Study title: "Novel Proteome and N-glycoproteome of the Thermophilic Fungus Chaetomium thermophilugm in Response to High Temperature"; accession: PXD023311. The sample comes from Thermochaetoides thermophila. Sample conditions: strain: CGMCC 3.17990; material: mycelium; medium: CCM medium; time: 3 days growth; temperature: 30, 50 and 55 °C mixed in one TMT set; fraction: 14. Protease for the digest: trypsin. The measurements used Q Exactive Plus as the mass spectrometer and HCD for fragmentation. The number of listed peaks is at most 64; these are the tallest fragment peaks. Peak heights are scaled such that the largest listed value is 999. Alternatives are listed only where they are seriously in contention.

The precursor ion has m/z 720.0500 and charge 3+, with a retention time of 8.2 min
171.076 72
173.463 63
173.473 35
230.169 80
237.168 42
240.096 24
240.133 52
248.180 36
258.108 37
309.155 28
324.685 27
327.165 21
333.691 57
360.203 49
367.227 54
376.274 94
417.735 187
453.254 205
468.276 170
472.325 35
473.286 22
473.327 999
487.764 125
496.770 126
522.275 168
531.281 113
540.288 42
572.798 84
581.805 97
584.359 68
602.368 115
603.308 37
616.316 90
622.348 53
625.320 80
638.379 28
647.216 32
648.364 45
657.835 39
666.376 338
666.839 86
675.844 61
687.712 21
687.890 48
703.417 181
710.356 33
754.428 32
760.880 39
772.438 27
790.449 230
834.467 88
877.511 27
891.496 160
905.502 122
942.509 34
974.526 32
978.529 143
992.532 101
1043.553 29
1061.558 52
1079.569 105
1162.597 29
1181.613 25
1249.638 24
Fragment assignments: {"376.274": "y1", "473.327": "y2", "237.168": "y2^2+", "602.368": "y3", "703.417": "y4", "790.449": "y5", "891.496": "y6", "978.529": "y7", "367.227": "b1", "468.276": "b2", "666.376": "b4", "333.691": "b4^2+", "834.467": "b6", "417.735": "b6^2+", "905.502": "b7", "453.254": "b7^2+", "992.532": "b8", "496.770": "b8^2+", "1079.569": "b9", "540.288": "b9^2+", "584.359": "y3-H2O", "772.438": "y5-H2O", "648.364": "b4-H2O", "324.685": "b4-H2O^2+", "974.526": "b8-H2O", "487.764": "b8-H2O^2+", "1061.558": "b9-H2O", "531.281": "b9-H2O^2+", "1162.597": "b10-H2O", "581.805": "b10-H2O^2+", "1249.638": "b11-H2O", "625.320": "b11-H2O^2+", "675.844": "b12-H2O^2+", "638.379": "a4", "877.511": "a7", "240.133": "PAA internal", "327.165": "PAAS internal", "230.169": "whole tag"}
Match: (tmt)-HTPTPAASSTSTSTEPK(tmt)
Assignment confidence: 99%
Competing matches: none
Precursor error: -1.7 ppm
Matched intensity: 78%
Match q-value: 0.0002
Species: Chaetomium thermophilum
Observed mass: 2157.128 Da